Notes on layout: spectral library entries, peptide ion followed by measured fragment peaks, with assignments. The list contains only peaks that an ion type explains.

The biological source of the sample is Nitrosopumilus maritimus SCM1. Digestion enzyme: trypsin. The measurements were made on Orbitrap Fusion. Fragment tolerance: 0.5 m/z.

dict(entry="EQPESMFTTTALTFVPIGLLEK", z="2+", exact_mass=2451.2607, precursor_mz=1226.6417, mz_array=[769.54, 1116.68, 1229.79, 1282.82, 868.65, 770.37, 1300.91, 1604.97, 1502.91, 1401.91, 1604.01, 1098.16, 559.42, 1402.86, 1206.58, 1152.64, 1015.60], intensity_array=[100, 36, 23, 23, 21, 20, 19, 19, 18, 18, 17, 17, 16, 16, 15, 15, 15], ann=["y7", "y10", "y11", "y12-H2O", "y8", "y7 iso1", "y12", "y15 iso1", "y14", "y13", "y15", "y20++", "y5", "y13 iso1", "b11-NH3", "b10", "y9"])
Match probability: 0.99

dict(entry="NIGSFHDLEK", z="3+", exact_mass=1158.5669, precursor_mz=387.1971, mz_array=[120.15, 200.18, 129.19, 110.14, 147.13, 504.31, 641.38, 389.29, 466.77, 394.74, 321.22, 276.20, 228.20, 285.16, 260.24], intensity_array=[100, 81, 60, 58, 51, 34, 27, 26, 25, 22, 20, 15, 13, 13, 10], ann=["imm(F)", "a2", "y1-H2O", "imm(H)", "y1", "y4", "y5", "y3", "y8++", "y6++", "y5++", "y2", "b2", "b3", "b5++"])
Match probability: 0.99